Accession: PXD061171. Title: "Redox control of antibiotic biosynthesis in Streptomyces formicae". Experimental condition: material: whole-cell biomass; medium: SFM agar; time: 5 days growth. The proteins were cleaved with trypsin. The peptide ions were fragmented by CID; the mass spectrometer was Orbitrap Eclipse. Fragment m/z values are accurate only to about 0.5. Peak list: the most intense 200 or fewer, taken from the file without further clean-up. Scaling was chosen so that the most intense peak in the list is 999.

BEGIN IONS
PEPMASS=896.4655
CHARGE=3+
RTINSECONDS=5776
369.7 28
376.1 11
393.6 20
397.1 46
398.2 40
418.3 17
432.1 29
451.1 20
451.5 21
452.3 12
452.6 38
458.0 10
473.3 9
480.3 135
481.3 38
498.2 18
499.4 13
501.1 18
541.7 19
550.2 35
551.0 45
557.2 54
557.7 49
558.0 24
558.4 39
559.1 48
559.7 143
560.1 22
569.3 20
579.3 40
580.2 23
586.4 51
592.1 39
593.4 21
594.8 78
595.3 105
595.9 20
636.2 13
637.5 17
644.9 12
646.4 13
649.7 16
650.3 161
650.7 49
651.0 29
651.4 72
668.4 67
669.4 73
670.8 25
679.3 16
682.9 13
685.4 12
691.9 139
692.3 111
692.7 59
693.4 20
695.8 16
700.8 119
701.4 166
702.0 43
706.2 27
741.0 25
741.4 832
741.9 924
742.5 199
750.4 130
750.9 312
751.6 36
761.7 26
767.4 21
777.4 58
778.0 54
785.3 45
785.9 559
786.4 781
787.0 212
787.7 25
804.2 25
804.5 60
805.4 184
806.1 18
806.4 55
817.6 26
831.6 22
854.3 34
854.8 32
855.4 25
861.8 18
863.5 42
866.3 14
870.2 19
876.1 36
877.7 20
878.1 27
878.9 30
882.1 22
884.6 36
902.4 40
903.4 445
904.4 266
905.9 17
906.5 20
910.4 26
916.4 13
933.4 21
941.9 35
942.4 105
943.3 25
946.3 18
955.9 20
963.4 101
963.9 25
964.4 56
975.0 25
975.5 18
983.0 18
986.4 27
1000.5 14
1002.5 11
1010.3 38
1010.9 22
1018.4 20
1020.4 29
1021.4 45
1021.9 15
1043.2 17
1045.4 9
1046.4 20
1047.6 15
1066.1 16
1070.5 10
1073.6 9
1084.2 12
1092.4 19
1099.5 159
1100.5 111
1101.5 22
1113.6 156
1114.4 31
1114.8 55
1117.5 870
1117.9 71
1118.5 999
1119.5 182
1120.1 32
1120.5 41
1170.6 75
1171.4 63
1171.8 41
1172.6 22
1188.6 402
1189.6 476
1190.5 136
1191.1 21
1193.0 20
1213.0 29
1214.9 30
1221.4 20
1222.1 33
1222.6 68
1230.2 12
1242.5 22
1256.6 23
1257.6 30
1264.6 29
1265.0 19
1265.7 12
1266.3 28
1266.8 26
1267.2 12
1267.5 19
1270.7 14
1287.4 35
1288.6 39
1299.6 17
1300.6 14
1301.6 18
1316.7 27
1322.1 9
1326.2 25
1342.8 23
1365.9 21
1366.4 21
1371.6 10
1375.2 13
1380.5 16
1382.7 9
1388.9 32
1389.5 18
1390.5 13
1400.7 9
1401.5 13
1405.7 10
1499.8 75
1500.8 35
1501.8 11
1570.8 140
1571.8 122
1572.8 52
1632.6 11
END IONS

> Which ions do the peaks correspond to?
432.1 → y3
559.7 → y10 2+
579.3 → y4
650.3 → b9 2+
700.8 → b10 2+
741.4 → b11-H2O 2+
750.9 → b11 2+
785.9 → b12 2+
805.4 → y6
903.4 → b6
904.4 → b6 13C
942.4 → y17 2+ or b16 2+
963.4 → y8
1020.4 → y9
1099.5 → y10-H2O
1113.6 → b8
1114.4 → b8 13C
1117.5 → y10
1188.6 → y11
1499.8 → b11
1500.8 → b11 13C
1570.8 → b12
1571.8 → b12 13C

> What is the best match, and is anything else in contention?
  [+304.2071]-ATDPDVPIWTVAPGGTPEFWAR [99%]